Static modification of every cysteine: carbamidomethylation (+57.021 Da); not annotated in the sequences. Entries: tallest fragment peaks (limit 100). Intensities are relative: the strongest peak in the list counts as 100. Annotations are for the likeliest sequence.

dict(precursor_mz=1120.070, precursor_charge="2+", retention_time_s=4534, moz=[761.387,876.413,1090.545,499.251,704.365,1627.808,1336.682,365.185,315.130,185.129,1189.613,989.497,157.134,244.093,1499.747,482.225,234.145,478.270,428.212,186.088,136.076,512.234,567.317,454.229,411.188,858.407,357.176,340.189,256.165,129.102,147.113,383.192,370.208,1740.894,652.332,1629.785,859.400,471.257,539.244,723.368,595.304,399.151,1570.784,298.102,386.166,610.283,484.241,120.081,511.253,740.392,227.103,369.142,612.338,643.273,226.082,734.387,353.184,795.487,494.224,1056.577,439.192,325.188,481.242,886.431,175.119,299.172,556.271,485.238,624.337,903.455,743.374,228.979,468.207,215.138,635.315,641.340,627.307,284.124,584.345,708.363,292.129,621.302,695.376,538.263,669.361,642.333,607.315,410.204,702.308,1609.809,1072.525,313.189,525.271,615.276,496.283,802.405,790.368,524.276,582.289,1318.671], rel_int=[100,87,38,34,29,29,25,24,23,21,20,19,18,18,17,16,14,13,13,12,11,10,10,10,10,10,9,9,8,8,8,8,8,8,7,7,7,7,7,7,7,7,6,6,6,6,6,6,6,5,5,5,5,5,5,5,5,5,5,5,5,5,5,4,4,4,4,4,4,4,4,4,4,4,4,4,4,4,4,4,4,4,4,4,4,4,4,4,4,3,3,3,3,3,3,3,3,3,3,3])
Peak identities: 120.081 -> imm F; 129.102 -> y1-H2O; 136.076 -> imm Y; 147.113 -> y1; 157.134 -> a2; 185.129 -> b2; 186.088 -> internal AN; 215.138 -> internal TI; 226.082 -> internal NE-H2O; 227.103 -> internal PE; 234.145 -> y2; 244.093 -> internal NE; 256.165 -> b3; 284.124 -> internal GPE; 292.129 -> internal GAY; 299.172 -> internal LAN; 315.130 -> internal ANE; 340.189 -> internal PEI; 353.184 -> b4-NH3; 357.176 -> internal NEI; 365.185 -> y3; 370.208 -> b4; 383.192 -> internal IN[Deamidated]GP; 399.151 -> internal N[Deamidated]GPE; 428.212 -> internal LANE; 471.257 -> a5; 478.270 -> y4; 481.242 -> b5-H2O; 482.225 -> b5-NH3; 499.251 -> b5; 511.253 -> internal YFVT; 607.315 -> y5; 612.338 -> b6; 652.332 -> b7-NH3; 669.361 -> b7; 704.365 -> y6; 723.368 -> b8-NH3; 740.392 -> b8; 743.374 -> y7-H2O; 761.387 -> y7; 858.407 -> y8-H2O; 876.413 -> y8; 886.431 -> b9-NH3; 903.455 -> b9; 989.497 -> y9; 1072.525 -> y10-H2O; 1090.545 -> y10; 1189.613 -> y11; 1318.671 -> y12-H2O; 1336.682 -> y12; 1499.747 -> y13; 1570.784 -> y14; 1627.808 -> y15; 1740.894 -> y16
Best match: ALANEIGAYFVTIN[Deamidated]GPEIMSK
Confidence: secure, 99%
Elemental formula: C101H159N23O32S
Theoretical neutral mass: 2238.1242 Da
Explained intensity: 77%
Bond coverage: 19 of 20
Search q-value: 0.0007
Observed mass: 2238.125 Da
Stretches of unproven order: A1-L2

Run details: Recorded for this sample: organism: Metallosphaera javensis; material: whole cells; treatment: none (host monoculture). Enzyme used for proteolysis: trypsin. Instrument used: Orbitrap Exploris 480. Fragmentation used: HCD.